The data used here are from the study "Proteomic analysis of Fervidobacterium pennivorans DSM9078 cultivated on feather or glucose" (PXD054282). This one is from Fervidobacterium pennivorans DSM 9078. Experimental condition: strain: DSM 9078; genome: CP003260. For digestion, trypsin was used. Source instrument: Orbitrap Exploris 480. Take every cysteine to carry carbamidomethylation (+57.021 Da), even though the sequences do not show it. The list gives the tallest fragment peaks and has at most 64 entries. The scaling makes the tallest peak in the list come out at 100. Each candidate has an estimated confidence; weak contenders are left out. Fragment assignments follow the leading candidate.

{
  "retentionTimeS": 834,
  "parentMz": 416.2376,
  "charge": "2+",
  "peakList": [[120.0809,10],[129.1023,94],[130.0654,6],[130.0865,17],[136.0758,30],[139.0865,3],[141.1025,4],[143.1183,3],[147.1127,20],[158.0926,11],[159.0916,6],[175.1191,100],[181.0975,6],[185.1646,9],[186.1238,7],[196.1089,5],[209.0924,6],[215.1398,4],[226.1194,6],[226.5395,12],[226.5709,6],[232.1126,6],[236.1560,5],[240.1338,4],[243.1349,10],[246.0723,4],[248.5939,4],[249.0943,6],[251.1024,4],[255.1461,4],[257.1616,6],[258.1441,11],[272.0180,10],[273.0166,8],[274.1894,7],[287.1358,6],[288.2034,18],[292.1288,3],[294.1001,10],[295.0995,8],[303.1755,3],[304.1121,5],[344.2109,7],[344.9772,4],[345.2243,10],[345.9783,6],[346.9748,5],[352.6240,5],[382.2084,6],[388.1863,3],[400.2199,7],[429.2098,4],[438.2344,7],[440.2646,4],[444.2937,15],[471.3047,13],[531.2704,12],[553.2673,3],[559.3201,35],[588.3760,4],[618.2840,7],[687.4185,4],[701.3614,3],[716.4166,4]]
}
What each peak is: 158.0926 y1-NH3; 175.1191 y1; 255.1461 b3-H2O; 288.2034 y2; 344.2109 y6²⁺; 345.2243 y3; 388.1863 b4; 400.2199 int. KDVG; 444.2937 y4; 559.3201 y5; 687.4185 y6
Best hit: GSKDVGLR
Estimated confidence: 0.99
Could also be: none
PTMs: none; Mass error: -0.4 ppm; Explained intensity: 32%; Cleavages seen: 6 of 7; From protein: L-glutamate gamma-semialdehyde dehydrogenase (Ferpe_1995, H9UEV0); Location: 266-273; Measured neutral mass: 830.461 Da; Order taken from the database: G1-S2